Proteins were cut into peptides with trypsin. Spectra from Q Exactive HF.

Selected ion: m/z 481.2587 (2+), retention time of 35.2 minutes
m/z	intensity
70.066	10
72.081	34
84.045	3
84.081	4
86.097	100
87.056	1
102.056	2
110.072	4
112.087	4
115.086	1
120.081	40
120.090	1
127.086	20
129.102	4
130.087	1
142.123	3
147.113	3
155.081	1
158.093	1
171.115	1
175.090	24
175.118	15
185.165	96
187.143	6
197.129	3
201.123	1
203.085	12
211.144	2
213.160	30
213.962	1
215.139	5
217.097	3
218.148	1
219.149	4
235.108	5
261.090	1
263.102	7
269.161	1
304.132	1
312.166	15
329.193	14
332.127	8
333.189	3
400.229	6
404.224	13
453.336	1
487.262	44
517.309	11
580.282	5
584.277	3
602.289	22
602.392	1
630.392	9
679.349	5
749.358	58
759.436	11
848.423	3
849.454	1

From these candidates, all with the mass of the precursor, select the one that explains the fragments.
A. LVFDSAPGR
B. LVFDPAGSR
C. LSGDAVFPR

It is A, LVFDSAPGR. The b and y ion matches total 8 for A, 6 for B and 3 for C.

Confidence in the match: near certain
Matched peaks: [(70.066, "imm. P"), (72.081, "imm. V"), (86.097, "imm. L/I"), (112.087, "imm. R-NH3"), (120.081, "imm. F"), (127.086, "int. PG-CO"), (155.081, "int. PG"), (158.093, "y1-NH3"), (175.118, "y1"), (185.165, "a2"), (213.160, "b2"), (235.108, "int. FD-CO"), (263.102, "int. FD"), (312.166, "y3-NH3"), (329.193, "y3"), (400.229, "y4"), (487.262, "y5"), (584.277, "y6-H2O"), (602.289, "y6"), (749.358, "y7"), (848.423, "y8")]
Apparently also in the isolation window: AMELIAASR (2+, m/z 481.26): b2 203.085, b3 332.127, y3 333.189, y4 404.224, y5 517.309, y6 630.392, y7 759.436